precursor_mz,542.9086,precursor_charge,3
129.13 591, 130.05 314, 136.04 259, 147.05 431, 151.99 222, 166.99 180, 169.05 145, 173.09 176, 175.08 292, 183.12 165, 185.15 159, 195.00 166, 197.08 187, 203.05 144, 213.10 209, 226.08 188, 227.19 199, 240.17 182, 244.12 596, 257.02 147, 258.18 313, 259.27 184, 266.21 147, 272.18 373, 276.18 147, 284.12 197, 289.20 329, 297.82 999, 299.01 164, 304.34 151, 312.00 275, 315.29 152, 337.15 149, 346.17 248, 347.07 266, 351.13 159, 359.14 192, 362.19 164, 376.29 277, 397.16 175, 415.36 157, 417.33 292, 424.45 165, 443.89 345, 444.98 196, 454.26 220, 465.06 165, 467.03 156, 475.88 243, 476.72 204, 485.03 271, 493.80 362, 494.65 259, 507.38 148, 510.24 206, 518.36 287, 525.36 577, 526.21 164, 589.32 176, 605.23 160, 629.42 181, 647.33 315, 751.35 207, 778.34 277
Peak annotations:
129.13 → y1-H2O
147.05 → y1
240.17 → b2-H2O
258.18 → b2
346.17 → y3
359.14 → b3
376.29 → b7-H3PO4^2
417.33 → y4
454.26 → y8^2
518.36 → y5
525.36 → b5-H3PO4
526.21 → b5-H3PO4 isotope
605.23 → b5-H2O
647.33 → y6
751.35 → b7-H3PO4
778.34 → y7
Interpretation: KETPS[+79.9663]PEMETAAQK
Probability: 85%
Competing matches: KET[+79.9663]PSPEMETAAQK (15%)
Localization is not certain.
Mods: phosphorylation on S5
Chemical formula: C64H108N17O28PS
Calculated monoisotopic mass: 1625.7008 Da
Intensity explained: 30%
Bond coverage: 9 of 13
Source protein: Unconventional myosin-IXb (Myo9b, Q9QY06)
Protein positions: 1109-1122
Protein's organism: Mus musculus

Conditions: Taxonomy: Mus musculus. Which instrument? Orbitrap Fusion Lumos. Low-resolution MS/MS; allow 0.5 m/z on fragment masses.